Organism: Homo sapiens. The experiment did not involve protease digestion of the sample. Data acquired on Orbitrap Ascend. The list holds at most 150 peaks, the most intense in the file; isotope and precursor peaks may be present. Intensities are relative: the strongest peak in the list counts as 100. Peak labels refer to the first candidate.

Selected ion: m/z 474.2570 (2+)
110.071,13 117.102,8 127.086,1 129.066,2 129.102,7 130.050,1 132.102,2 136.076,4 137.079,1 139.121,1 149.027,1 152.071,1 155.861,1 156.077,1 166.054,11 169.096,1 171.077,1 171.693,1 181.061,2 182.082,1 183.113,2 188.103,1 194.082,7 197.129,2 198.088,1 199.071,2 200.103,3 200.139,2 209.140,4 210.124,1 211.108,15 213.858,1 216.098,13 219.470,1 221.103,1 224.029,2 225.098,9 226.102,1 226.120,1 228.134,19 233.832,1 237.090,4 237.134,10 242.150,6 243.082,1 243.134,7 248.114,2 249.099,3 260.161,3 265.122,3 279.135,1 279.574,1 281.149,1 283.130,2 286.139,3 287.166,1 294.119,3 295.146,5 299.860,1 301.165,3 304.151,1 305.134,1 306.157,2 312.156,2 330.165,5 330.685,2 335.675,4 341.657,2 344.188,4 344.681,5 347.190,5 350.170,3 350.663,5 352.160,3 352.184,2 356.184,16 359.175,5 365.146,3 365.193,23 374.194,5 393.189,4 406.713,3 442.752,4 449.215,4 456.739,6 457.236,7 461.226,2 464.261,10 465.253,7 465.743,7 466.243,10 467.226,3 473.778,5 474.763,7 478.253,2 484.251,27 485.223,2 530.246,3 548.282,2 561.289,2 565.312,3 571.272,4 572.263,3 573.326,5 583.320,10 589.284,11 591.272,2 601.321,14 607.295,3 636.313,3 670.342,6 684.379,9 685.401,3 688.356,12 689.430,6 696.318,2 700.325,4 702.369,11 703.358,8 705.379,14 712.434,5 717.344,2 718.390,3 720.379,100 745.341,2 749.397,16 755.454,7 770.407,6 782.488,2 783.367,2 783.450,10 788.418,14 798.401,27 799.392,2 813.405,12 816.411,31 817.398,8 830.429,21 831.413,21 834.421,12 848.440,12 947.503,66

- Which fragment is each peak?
  y1 (132.102); y2 (260.161); y3 (347.190); y4 (484.251); y5 (583.320); y6 (720.379); y7 (848.440); b2 (228.134); b3 (365.193); b4 (464.261); b5 (601.321); b5++ (301.165); b6 (688.356); b6++ (344.681); b7 (816.411); y2-H2O (242.150); y2-NH3 (243.134); y3-NH3 (330.165); y4-H2O (466.243); y4-NH3 (467.226); y5-H2O (565.312); y6-H2O (702.369); y6-NH3 (703.358); y6-NH3++ (352.184); y7-H2O (830.429); y7-NH3 (831.413); b2-H2O (210.124); b2-NH3 (211.108); b6-H2O (670.342); b6-H2O++ (335.675); b7-H2O (798.401); b7-NH3 (799.392); a2 (200.139); a5 (573.326); a7 (788.418); precursor-H2O++ (465.253); precursor-NH3++ (465.743); precursor (947.503); internal SQ-CO (188.103); internal SQ-H2O (198.088); internal HV-CO (209.140); internal SQ (216.098); internal HS (225.098); internal HV (237.134); internal HVH (374.194); internal HVHS (461.226); imm(H) (110.071); internal HS 13C (226.102)

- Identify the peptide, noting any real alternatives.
  VQHVHSQL
Certainty: confident
Alternatives: none

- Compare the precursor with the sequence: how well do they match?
  With a calculated m/z of 474.2565, the error comes to +1.0 ppm.

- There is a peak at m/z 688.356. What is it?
  The annotation at m/z 688.356 is b6, which stands for the first 6 residues (VQHVHS), charge 1+.

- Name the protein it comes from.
  Uridine-cytidine kinase-like 1 (UCKL1, Q9NWZ5), residues 293 to 300.